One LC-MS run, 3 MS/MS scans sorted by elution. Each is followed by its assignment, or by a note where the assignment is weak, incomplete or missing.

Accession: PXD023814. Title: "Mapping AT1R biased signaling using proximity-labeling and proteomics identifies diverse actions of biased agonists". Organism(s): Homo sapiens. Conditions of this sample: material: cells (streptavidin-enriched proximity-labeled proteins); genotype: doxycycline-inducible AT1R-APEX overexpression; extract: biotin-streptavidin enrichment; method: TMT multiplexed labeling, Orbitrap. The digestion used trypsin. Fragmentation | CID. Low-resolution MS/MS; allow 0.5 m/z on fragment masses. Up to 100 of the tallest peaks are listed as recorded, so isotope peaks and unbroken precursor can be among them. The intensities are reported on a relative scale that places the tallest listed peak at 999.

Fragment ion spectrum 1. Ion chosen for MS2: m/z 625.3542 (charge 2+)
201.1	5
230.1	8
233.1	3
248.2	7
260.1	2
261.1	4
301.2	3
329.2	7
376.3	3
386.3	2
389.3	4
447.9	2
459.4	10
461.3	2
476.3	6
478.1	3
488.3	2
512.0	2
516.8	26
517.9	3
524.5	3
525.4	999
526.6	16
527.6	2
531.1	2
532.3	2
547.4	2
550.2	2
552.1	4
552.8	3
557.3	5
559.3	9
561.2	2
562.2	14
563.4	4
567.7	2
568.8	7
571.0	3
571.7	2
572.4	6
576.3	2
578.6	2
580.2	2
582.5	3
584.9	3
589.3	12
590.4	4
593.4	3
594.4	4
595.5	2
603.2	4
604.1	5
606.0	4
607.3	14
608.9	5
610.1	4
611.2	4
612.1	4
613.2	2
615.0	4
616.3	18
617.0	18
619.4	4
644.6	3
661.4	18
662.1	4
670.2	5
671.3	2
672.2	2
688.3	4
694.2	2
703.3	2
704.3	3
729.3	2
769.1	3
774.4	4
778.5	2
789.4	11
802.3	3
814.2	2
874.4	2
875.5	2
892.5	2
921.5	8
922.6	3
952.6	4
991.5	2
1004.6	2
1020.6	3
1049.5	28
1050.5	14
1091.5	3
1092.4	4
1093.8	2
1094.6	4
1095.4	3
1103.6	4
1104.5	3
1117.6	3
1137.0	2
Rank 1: [+42.0106]-ATNFLVGEK[+229.1629]
Conf.: 0.55
Ions assigned: nothing assigned

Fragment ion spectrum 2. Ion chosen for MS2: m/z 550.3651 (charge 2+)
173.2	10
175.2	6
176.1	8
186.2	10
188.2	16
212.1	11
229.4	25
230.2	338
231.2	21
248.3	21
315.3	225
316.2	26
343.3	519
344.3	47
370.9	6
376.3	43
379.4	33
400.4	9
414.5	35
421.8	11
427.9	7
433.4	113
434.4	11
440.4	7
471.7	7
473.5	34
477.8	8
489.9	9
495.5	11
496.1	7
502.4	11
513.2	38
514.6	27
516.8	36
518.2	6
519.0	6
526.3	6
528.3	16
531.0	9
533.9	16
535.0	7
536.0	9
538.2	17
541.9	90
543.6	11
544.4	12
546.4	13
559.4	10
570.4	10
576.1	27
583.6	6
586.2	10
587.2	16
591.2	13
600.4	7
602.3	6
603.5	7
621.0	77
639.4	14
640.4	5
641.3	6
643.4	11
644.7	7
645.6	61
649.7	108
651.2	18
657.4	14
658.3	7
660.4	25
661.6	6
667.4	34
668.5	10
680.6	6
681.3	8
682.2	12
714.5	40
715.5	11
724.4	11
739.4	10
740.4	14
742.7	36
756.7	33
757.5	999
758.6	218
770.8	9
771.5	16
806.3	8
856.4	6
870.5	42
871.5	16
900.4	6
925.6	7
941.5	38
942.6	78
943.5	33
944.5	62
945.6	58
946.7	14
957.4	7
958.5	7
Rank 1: [+229.1629]-IPAVGGK[+229.1629]
Conf.: 0.25
Ions assigned: 315.3: a1, 343.3: b1, 376.3: y1, 379.4: y6(2+), 433.4: y2, 434.4: y2 isotope, 660.4: y5, 661.6: y5 isotope, 667.4: b5, 668.5: b5 isotope, 757.5: y6, 758.6: y6 isotope

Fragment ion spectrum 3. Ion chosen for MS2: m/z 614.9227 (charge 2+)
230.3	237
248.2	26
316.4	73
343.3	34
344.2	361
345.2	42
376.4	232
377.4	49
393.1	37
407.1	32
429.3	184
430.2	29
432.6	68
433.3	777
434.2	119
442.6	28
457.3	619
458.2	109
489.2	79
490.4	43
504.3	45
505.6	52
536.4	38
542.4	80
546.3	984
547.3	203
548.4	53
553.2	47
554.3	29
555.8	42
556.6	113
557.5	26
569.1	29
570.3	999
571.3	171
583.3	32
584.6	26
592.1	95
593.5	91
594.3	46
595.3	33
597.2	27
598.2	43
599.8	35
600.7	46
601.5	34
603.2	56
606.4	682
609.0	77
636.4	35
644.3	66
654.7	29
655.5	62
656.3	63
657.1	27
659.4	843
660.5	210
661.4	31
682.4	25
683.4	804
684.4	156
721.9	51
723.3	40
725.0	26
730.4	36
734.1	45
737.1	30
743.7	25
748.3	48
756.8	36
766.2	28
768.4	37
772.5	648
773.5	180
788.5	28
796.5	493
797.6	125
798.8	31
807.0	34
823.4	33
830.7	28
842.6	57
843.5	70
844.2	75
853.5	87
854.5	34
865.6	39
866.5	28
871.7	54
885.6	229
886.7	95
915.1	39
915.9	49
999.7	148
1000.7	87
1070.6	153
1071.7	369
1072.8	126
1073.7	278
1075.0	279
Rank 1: [+229.1629]-NLLILGK[+229.1629]
Conf.: 0.90
Ions assigned: 344.2: b1, 376.4: y1, 377.4: y1 isotope, 429.3: a2, 433.3: y2, 434.2: y2 isotope, 457.3: b2, 458.2: b2 isotope, 542.4: a3, 546.3: y3, 547.3: y3 isotope, 570.3: b3, 571.3: b3 isotope, 659.4: y4, 660.5: y4 isotope, 683.4: b4, 684.4: b4 isotope, 772.5: y5, 773.5: y5 isotope, 796.5: b5, 797.6: b5 isotope, 853.5: b6, 854.5: b6 isotope, 885.6: y6, 886.7: y6 isotope